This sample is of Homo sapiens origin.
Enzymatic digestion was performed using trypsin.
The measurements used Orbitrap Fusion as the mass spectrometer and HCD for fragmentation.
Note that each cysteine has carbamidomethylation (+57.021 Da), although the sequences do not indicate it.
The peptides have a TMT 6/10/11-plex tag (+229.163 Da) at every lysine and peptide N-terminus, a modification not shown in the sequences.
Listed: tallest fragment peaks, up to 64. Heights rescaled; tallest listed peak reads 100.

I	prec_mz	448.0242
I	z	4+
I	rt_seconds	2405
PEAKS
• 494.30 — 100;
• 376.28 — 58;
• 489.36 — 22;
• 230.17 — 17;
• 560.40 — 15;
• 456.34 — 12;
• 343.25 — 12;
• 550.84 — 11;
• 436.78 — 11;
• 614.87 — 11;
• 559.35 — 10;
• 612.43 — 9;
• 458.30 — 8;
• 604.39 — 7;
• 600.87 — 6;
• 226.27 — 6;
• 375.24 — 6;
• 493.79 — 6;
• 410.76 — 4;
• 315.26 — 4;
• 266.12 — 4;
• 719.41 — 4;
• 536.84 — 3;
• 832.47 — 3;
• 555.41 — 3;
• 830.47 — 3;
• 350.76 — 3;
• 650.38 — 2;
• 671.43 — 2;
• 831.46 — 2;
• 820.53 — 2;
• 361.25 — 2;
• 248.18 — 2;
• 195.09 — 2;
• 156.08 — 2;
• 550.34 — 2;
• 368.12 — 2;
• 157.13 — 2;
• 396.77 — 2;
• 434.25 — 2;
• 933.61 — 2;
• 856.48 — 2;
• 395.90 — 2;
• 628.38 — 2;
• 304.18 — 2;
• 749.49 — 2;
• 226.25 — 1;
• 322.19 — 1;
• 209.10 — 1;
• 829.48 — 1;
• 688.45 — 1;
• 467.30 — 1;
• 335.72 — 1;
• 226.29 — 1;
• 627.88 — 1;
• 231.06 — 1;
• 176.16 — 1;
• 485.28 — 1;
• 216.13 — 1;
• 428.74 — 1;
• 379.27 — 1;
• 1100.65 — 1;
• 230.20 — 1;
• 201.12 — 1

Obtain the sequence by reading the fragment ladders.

The precursor has m/z 448.0242 and charge 4+, which gives a neutral mass of 1788.068 Da.

y ions read from the C-terminal end; the starting point is water plus a proton (19.018):
y1 376.28: +357.26 = K(+229.16)
y2 489.36: +113.08 = L/I
y3 604.39: +115.03 = D
y4 719.41: +115.02 = a gap consistent with D
y5 856.48: +137.07 = H
The gap from the last y ion to the whole peptide (MH+) is 932.59, which corresponds to a stretch of undetermined residues

In the b series, reading runs from the N-terminus and begins at a proton (1.007):
b1 343.25: +342.24 = L/I with the terminal +229.16
b2 456.34: +113.09 = L/I
b3 555.41: +99.07 = V
b4 612.43: +57.02 = G
b5 749.49: +137.06 = H
b6 820.53: +71.04 = A
b7 933.61: +113.08 = L/I

Result: LLVGHALH[115.02 Da]DLK, incomplete where a mass is shown. L stands for leucine or isoleucine, which have the same mass.

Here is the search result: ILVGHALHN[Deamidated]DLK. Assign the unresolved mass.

N[Deamidated] weighs 115.027, for the gap of 115.02.
Peptide mass: 1788.066 Da (calculated).

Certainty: 99%
Ions assigned:
m/z 230.17: cleaved tag
m/z 266.12: int. GHA
m/z 315.26: a1+
m/z 322.19: int. HAL
m/z 343.25: b1+
m/z 368.12: int. HN[Deamidated]D
m/z 375.24: b5++
m/z 376.28: y1+
m/z 395.90: b9+++
m/z 410.76: b6++
m/z 428.74: y5++
m/z 434.25: b10+++
m/z 456.34: b2+
m/z 458.30: b7-H2O++
m/z 467.30: b7++
m/z 485.28: y6++
m/z 489.36: y2+
m/z 555.41: b3+
m/z 604.39: y3+
m/z 612.43: b4+
m/z 719.41: y4+
m/z 749.49: b5+
m/z 820.53: b6+
m/z 856.48: y5+
m/z 933.61: b7+